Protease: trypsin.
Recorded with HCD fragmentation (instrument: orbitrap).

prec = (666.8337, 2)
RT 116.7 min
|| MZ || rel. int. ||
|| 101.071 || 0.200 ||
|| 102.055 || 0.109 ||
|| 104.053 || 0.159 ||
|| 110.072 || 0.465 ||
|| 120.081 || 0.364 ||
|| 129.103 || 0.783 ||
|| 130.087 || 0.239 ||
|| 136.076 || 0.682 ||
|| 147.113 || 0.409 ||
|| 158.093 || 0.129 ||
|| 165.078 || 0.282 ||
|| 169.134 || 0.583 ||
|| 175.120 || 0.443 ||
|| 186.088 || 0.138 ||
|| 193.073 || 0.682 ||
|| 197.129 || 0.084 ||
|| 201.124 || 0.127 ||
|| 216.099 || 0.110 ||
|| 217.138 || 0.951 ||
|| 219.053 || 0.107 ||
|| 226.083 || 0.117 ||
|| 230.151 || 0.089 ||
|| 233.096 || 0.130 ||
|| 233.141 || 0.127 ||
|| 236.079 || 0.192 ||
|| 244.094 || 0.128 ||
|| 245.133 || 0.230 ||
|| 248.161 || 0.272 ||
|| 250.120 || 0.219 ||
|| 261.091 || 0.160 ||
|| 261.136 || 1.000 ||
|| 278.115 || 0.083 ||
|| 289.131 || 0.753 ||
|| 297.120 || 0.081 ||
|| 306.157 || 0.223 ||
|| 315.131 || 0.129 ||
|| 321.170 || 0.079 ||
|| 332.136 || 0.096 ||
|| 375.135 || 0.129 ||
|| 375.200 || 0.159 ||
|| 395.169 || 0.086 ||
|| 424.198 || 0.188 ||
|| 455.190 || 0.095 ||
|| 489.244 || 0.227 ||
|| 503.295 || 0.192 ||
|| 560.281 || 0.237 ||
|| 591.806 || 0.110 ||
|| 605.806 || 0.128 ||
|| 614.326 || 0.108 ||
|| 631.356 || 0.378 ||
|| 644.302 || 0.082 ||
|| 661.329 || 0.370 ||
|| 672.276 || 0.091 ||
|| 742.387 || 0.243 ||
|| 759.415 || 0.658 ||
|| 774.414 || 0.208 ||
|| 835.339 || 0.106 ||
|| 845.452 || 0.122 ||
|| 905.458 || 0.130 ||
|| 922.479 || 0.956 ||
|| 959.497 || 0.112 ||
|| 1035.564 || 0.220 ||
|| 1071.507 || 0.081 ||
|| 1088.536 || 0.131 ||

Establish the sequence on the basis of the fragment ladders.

The precursor is at m/z 666.8337, its charge is 2+, and its neutral mass is 1331.653 Da.

y fragments, read from the C-terminus, starting with one water and one proton (19.018):
y1 147.113: +128.095 = K
y3 375.200: +228.087 = a mass that would fit M + P, or N + N
y4 489.244: +114.044 = N
y5 560.281: +71.037 = A
y6 661.329: +101.048 = T
y7 774.414: +113.085 = L/I
y8 845.452: +71.038 = A
y9 959.497: +114.045 = N
y10 1088.536: +129.039 = E
MH+ exceeds the last y ion by 244.12, corresponding to a mass that would fit F + P, or L/I + M

Partial sequence: <244.12>ENALTAN<228.087>K. Leu and Ile weigh the same, so both are written L.

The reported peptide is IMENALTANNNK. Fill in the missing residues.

244.12: IM, 244.125 by calculation
228.087: NN, 228.086 by calculation
Its calculated mass is 1331.650 Da, and the precursor gives 1331.653.

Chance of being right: 99%
Peak labels: 217.138 (a2); 129.103 (y1-H2O); 147.113 (y1); 661.329 (y6); 130.087 (y1-NH3); 560.281 (y5); 245.133 (b2); 489.244 (y4); 774.414 (y7); 104.053 (immonium M); 375.200 (y3); 1088.536 (y10); 375.135 (internal MEN); 315.131 (internal ENA); 845.452 (y8); 959.497 (y9); 102.055 (immonium E); 644.302 (y6-NH3); 297.120 (internal ENA-H2O); 1071.507 (y10-NH3)